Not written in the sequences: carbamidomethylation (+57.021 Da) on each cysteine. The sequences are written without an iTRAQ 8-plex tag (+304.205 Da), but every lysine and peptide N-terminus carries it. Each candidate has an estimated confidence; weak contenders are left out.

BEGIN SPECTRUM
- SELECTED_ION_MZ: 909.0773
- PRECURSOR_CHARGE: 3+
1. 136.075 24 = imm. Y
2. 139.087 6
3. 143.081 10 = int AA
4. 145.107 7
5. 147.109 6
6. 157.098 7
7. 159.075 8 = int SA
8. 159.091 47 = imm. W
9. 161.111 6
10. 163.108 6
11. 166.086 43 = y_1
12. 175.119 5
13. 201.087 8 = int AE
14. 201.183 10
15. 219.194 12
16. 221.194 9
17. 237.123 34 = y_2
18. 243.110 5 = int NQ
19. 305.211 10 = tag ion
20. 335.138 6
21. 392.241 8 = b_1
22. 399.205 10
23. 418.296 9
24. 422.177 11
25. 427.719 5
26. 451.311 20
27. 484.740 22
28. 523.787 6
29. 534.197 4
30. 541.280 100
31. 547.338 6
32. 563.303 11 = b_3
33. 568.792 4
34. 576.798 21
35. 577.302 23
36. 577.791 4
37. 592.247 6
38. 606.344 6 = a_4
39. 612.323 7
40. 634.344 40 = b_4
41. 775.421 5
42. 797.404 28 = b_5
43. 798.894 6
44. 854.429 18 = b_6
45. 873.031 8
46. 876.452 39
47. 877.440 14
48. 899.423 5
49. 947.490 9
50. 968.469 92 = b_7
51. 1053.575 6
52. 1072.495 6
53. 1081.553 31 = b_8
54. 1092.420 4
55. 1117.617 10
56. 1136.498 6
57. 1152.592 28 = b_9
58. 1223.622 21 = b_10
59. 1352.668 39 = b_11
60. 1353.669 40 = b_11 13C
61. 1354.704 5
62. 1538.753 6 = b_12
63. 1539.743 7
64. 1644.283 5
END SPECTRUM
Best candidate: SGNAYGNLAAEWGSM[+15.9949]NQGDSSAAF (near certain, 99%)
Chemical formula: C108[13C]7H169N32[15N]O42S
Calculated monoisotopic mass: 2724.2029 Da
Mass error: +2.6 ppm
Intensity explained: 54%
Bonds covered: 13 of 23
Measured neutral mass: 2724.210 Da
Stretches of unproven order: G2-N3, G13-A22

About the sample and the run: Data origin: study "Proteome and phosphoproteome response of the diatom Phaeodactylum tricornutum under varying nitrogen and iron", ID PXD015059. The biological source of the sample is Phaeodactylum tricornutum. Recorded for this sample: material: cells. Proteolysis: trypsin. The mass spectrometer was LTQ Orbitrap Velos.